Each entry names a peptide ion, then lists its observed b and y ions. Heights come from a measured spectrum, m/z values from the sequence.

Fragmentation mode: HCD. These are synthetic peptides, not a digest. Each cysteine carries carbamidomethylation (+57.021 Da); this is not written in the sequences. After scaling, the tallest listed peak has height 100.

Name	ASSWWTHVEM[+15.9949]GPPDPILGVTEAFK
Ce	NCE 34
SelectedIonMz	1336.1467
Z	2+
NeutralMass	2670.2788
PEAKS
147.113: 31 y1
159.076: 3 b2
294.181: 44 y2
365.218: 40 y3
494.261: 23 y4
595.309: 63 y5
692.380: 6 y13(2+)
694.377: 12 y6
751.398: 61 y7
864.483: 32 y8
1074.619: 100 y10
1189.646: 5 y11
1286.699: 10 y12
1383.752: 29 y13
1440.773: 22 y14
END

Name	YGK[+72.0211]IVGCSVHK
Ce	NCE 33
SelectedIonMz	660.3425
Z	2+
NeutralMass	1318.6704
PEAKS
147.113: 10 y1
284.172: 21 y2
383.240: 4 y3
421.208: 100 b3
470.272: 6 y4
534.292: 12 b4
578.811: 4 y10(2+)
633.361: 3 b5
687.324: 6 y6
1156.614: 5 y10
END

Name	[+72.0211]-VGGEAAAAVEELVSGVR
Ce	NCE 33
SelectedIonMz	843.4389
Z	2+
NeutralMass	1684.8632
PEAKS
172.097: 9 b1
175.119: 35 y1
229.118: 25 b2
286.140: 49 b3
331.209: 26 y3
415.182: 86 b4
418.241: 39 y4
486.219: 100 b5
517.309: 25 y5
557.257: 80 b6
628.294: 52 b7
630.393: 15 y6
699.331: 29 b8
759.436: 26 y7
798.399: 10 b9
888.479: 73 y8
927.442: 3 b10
987.547: 77 y9
1056.484: 4 b11
1058.584: 98 y10
1129.621: 100 y11
1200.658: 63 y12
1271.695: 41 y13
1400.738: 4 y14
END

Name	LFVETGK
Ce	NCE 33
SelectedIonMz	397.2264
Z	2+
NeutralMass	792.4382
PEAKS
147.113: 29 y1
204.134: 40 y2
261.160: 29 b2
305.182: 100 y3
340.684: 1 y6(2+)
360.228: 1 b3
434.225: 32 y4
489.271: 1 b4
533.293: 23 y5
680.361: 44 y6
END

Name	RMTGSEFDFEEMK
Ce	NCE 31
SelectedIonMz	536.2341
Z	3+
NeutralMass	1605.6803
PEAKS
147.113: 20 y1
278.153: 27 y2
288.149: 6 b2
342.157: 4 y5(2+)
407.196: 9 y3
446.218: 16 b4
462.698: 1 b8(2+)
473.205: 5 y7(2+)
533.250: 30 b5
536.232: 97 b9(2+)
536.238: 97 y4
662.293: 100 b6
683.307: 34 y5
730.795: 1 b12(2+)
798.334: 49 y6
809.361: 6 b7
924.388: 17 b8
945.402: 14 y7
1071.456: 1 b9
1074.445: 1 y8
1161.477: 1 y9
1200.499: 1 b10
1329.542: 1 b11
END

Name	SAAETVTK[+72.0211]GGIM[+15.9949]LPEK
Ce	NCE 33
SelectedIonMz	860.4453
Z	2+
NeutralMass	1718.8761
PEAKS
147.113: 10 y1
159.076: 26 b2
230.114: 29 b3
276.155: 7 y2
359.156: 15 b4
373.208: 81 y3
460.204: 13 b5
486.292: 18 y4
530.789: 3 y9(2+)
559.272: 5 b6
581.313: 5 y10(2+)
633.328: 17 y5
660.320: 4 b7
746.412: 4 y6
803.433: 21 y7
860.436: 100 b8
860.455: 100 y8
917.457: 1 b9
974.479: 1 b10
1060.571: 27 y9
1161.618: 64 y10
1234.598: 1 b12
1260.687: 18 y11
1361.734: 12 y12
1490.777: 3 y13
END